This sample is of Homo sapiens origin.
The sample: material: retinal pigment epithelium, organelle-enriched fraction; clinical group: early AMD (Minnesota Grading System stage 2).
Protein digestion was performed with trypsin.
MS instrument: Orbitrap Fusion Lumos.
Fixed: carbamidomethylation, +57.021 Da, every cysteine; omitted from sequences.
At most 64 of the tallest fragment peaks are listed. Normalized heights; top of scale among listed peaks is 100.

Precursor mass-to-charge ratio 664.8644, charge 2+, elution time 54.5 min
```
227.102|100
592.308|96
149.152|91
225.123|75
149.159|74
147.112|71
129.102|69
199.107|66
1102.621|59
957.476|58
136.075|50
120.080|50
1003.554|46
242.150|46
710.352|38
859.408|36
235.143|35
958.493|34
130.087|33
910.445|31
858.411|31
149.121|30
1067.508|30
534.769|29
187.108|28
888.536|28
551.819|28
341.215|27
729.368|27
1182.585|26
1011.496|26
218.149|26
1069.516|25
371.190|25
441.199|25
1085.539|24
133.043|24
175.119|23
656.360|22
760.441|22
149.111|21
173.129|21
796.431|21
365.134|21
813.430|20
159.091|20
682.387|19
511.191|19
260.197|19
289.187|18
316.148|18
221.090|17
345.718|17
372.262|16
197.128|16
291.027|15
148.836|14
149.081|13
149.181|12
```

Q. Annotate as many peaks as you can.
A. [(227.102, "b2"), (147.112, "y1"), (129.102, "y1-H2O"), (199.107, "a2"), (1102.621, "y10"), (1003.554, "y9"), (130.087, "y1-NH3"), (888.536, "y8"), (551.819, "y10²⁺"), (218.149, "y2"), (441.199, "b4"), (656.360, "precursor-NH3²⁺"), (760.441, "y7"), (796.431, "b7"), (682.387, "b6"), (289.187, "y3")]

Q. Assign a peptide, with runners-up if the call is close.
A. PEVDKLNIMAAK, 99%

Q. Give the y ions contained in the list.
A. y1, y2, y3, y7, y8, y9 and y10.